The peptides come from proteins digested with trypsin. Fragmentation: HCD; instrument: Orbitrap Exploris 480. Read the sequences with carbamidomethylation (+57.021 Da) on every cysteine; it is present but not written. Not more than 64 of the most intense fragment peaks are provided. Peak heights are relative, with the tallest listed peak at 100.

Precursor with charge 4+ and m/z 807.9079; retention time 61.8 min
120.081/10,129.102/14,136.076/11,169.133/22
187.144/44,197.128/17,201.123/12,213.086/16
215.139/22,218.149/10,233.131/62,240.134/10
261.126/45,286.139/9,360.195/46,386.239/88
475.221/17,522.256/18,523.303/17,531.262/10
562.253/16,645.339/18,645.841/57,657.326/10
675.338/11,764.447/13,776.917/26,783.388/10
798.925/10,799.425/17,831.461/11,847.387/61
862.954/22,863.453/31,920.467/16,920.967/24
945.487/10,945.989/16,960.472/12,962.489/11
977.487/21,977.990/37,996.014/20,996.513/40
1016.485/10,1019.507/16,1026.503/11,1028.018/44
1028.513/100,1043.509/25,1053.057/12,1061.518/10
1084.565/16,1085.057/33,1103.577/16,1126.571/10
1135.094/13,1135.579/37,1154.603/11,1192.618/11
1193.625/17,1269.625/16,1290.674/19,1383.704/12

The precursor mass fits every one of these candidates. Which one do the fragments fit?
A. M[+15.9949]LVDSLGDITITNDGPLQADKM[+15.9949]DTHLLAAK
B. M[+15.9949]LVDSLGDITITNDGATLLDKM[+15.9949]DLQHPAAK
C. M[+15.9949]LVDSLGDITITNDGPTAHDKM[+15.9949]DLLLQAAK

Candidate B.

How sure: very high
Peak annotations: y1-H2O = 129.102; int. IT-CO = 187.144; b2-CH4SO = 197.128; y2-NH3 = 201.123; int. IT = 215.139; y2 = 218.149; a2 = 233.131; int. PAA = 240.134; b2 = 261.126; int. LGD = 286.139; b3 = 360.195; y4 = 386.239; b4 = 475.221; y5 = 523.303; b5 = 562.253; b6-H2O = 657.326; b6 = 675.338; y7 = 764.447; b8-CH4SO = 783.388; y14 2+ = 798.925; y14 2+ iso1 = 799.425; b8 = 847.387; y16 2+ = 862.954; y16 2+ iso1 = 863.453; y17 2+ = 920.467; y17 2+ iso1 = 920.967; y18-CH4SO 2+ = 945.487; y18-CH4SO 2+ iso1 = 945.989; b9 = 960.472; y18 2+ = 977.487; y18 2+ iso1 = 977.990; y19-CH4SO 2+ = 996.014; y19-CH4SO 2+ iso1 = 996.513; y19-NH3 2+ = 1019.507; y9 = 1026.503; y19 2+ = 1028.018; y19 2+ iso1 = 1028.513; b10-H2O = 1043.509; b10 = 1061.518; y21-NH3 2+ = 1126.571; y10 = 1154.603; y11 = 1269.625